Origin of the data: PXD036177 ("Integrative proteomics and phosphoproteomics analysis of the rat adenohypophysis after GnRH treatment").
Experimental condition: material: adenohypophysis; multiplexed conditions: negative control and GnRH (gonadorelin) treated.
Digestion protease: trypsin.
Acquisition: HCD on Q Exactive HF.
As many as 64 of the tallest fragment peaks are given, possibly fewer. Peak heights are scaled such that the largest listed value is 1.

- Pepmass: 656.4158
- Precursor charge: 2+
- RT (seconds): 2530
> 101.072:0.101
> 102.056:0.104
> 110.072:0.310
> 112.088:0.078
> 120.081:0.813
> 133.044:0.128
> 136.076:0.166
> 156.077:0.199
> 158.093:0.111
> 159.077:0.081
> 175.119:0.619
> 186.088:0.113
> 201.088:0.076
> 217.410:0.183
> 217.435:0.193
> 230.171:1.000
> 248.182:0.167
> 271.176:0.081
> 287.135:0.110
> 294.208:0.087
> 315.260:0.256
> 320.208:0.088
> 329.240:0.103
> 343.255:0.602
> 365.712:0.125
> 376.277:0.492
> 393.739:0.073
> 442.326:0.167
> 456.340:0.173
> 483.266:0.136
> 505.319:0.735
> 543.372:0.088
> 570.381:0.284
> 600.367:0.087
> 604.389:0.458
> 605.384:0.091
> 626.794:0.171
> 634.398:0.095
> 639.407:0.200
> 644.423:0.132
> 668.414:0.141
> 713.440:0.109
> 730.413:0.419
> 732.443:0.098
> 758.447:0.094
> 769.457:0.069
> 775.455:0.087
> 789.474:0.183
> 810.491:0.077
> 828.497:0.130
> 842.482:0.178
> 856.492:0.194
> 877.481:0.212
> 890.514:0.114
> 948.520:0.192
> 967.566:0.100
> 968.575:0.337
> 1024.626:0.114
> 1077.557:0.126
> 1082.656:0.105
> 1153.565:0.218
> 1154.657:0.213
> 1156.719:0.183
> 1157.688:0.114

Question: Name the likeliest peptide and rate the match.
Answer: (tmt)-LLSTPSPVIR
Conf.: 0.99

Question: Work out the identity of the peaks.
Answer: 112.088 -> imm. R-NH3, 158.093 -> y1-NH3, 175.119 -> y1, 230.171 -> tag ion, 271.176 -> y2-NH3, 315.260 -> a1, 343.255 -> b1, 456.340 -> b2, 543.372 -> b3, 644.423 -> b4, 668.414 -> y6, 769.457 -> y7, 810.491 -> b6-H2O, 828.497 -> b6, 856.492 -> y8, 1024.626 -> b8

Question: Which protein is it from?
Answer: IQ calmodulin-binding motif-containing protein 1 (Iqcb1, A0A8I5ZLP5), residues 218 to 227; the same sequence is also encoded elsewhere (other genes: 1).

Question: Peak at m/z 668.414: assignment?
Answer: The annotation at m/z 668.414 is y6, which stands for the last 6 residues (PSPVIR), charge 1+.